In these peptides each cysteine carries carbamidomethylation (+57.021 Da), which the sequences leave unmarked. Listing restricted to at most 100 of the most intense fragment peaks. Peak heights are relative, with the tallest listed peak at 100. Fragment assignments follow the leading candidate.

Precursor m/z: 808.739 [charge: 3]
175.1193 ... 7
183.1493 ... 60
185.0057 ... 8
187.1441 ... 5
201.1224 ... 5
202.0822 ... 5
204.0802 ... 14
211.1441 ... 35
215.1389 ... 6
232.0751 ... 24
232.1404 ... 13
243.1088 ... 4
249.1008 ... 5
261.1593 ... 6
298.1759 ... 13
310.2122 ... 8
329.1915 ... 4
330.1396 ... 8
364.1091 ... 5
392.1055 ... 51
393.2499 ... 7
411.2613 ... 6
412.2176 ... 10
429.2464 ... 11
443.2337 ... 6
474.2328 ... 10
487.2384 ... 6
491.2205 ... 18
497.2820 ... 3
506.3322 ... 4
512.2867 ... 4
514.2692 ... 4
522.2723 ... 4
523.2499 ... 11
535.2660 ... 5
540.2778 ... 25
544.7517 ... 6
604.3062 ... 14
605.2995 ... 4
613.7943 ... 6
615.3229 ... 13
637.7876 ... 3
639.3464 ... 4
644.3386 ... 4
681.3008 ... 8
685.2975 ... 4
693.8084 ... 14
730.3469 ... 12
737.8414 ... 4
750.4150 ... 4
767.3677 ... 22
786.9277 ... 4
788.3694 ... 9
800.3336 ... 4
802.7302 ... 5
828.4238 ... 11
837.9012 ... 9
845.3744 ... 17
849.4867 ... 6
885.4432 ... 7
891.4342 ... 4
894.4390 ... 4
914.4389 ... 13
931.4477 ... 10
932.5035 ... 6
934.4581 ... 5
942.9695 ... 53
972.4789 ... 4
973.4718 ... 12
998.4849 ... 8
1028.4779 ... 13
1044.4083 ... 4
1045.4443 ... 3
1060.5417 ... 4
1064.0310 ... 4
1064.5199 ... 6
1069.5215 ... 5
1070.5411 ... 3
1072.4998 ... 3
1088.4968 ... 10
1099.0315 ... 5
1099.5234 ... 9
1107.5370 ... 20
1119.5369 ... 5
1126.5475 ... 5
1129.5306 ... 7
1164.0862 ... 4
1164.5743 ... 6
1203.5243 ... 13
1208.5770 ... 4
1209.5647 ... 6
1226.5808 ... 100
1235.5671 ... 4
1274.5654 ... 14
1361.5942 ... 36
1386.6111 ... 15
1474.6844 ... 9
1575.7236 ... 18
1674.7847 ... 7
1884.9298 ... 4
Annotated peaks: 175.1193 (y1), 329.1915 (y3), 443.2337 (y4), 514.2692 (y5), 615.3229 (y6), 730.3469 (y7), 845.3744 (y8), 973.4718 (y9), 487.2384 (y9²⁺), 1088.4968 (y10), 544.7517 (y10²⁺), 1203.5243 (y11), 1274.5654 (y12), 637.7876 (y12²⁺), 1361.5942 (y13), 681.3008 (y13²⁺), 1474.6844 (y14), 737.8414 (y14²⁺), 1575.7236 (y15), 788.3694 (y15²⁺), 1674.7847 (y16), 837.9012 (y16²⁺), 894.4390 (y17²⁺), 1884.9298 (y18), 942.9695 (y18²⁺), 1107.5370 (y21²⁺), 1164.0862 (y22²⁺), 211.1441 (b2), 298.1759 (b3), 412.2176 (b4), 540.2778 (b5), 750.4150 (b7), 849.4867 (b8), 885.4432 (y17-H2O²⁺), 934.4581 (y18-NH3²⁺), 998.4849 (y19-NH3²⁺), 1099.0315 (y21-NH3²⁺), 522.2723 (b5-H2O), 523.2499 (b5-NH3), 183.1493 (a2), 512.2867 (a5), 802.7302 (prec-H2O³⁺), 187.1441 (int TI-CO), 201.1224 (int LS), 202.0822 (int SN), 215.1389 (int TI), 243.1088 (int NQ), 310.2122 (int PIV), 330.1396 (int SNQ), 411.2613 (int PIVT), 1099.5234 (y21-NH3²⁺ 13C)
Call: PLSNQPIVTISADDKDDTANGPR
Probability correct: 99%
Modified residues: none | Molecular formula: C101H166N30O39 | Calculated monoisotopic mass: 2423.1928 Da | Intensity explained: 53% | Bonds covered: 21 of 22 | Organism: Homo sapiens | Measured neutral mass: 2423.195 Da

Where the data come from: The analysed material came from Homo sapiens. Conditions of this sample: material: high-grade serous ovarian tumour tissue; clinical group: high-grade serous ovarian cancer. Proteins were subjected to digestion with trypsin. Fragmentation: HCD.